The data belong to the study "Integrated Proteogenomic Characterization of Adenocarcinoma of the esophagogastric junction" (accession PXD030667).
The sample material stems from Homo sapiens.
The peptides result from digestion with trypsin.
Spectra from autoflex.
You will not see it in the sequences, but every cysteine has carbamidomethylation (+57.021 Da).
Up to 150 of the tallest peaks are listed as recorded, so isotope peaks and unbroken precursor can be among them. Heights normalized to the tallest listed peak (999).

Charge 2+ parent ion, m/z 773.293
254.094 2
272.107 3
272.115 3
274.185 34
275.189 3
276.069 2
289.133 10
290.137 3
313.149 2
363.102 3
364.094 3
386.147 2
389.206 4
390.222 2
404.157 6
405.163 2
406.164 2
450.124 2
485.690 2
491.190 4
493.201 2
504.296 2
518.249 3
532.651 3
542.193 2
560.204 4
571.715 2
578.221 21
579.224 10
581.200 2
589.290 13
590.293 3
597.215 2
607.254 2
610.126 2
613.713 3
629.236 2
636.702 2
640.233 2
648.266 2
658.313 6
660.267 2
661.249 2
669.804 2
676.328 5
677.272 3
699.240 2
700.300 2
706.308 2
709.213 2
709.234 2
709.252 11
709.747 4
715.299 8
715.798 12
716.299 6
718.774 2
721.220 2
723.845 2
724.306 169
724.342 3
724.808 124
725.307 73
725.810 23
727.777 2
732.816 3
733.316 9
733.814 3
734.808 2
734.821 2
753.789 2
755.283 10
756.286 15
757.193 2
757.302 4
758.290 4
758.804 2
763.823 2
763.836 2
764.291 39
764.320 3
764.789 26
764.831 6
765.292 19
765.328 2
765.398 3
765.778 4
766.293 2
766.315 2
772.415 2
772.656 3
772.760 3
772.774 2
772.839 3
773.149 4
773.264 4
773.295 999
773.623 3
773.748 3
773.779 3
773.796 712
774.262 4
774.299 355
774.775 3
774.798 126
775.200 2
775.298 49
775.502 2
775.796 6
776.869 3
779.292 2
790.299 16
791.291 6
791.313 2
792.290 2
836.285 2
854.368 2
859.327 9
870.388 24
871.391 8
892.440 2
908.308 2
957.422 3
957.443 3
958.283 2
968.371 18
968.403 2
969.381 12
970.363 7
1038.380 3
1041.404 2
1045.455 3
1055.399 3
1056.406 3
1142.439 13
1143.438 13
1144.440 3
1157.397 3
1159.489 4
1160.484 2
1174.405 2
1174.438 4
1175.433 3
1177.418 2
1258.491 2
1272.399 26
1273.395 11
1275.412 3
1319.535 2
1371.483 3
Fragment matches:
- 274.19: y2
- 389.21: y3
- 518.25: y4
- 589.29: y5
- 756.29: y6
- 968.37: y8
- 1055.40: y9
- 1142.44: y10
- 571.72: y10^2
- 629.24: y11^2
- 709.25: y12^2
- 289.13: b2
- 404.16: b3
- 491.19: b4
- 578.22: b5
- 790.30: b7
- 1157.40: b10
- 1272.40: b11
- 636.70: b11^2
- 1371.48: b12
- 658.31: y6-H3PO4
- 870.39: y8-H3PO4
- 957.42: y9-H3PO4
- 1038.38: y9-NH3
- 1159.49: y11-H3PO4
- 1319.54: y12-H3PO4
- 660.27: y12-H3PO4^2
- 272.11: b2-NH3
- 386.15: b3-H2O
- 560.20: b5-H2O
- 859.33: b8-H3PO4
- 1174.44: b11-H3PO4
- 724.31: precursor-H3PO4^2
- 764.29: precursor-H2O^2
- 773.30: precursor^2
- 450.12: int CDSS
- 275.19: y2 M+1
- 290.14: b2 M+1
- 405.16: b3 M+1
- 579.22: b5 M+1
- 590.29: y5 M+1
- 724.81: precursor-H3PO4^2 M+1
- 725.31: precursor-H3PO4^2 M+2
- 725.81: precursor-H3PO4^2 M+3
- 764.79: precursor-H2O^2 M+1
- 765.29: precursor-H2O^2 M+2
- 871.39: y8-H3PO4 M+1
- 969.38: y8 M+1
- 1056.41: y9 M+1
- 1143.44: y10 M+1
- 1144.44: y10 M+2
- 1160.48: y11-H3PO4 M+1
- 1175.43: b11-H3PO4 M+1
- 1273.40: b11 M+1
Peptide: KCDSSPDS(ph)AEDVR (0.99)
Calculated mass: 1544.5814 Da
Backbone bonds with an ion: 11 of 12
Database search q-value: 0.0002
Neutral mass: 1544.571 Da
Peptide ends: one end was not made by the enzyme
Order taken from the database: P6-D7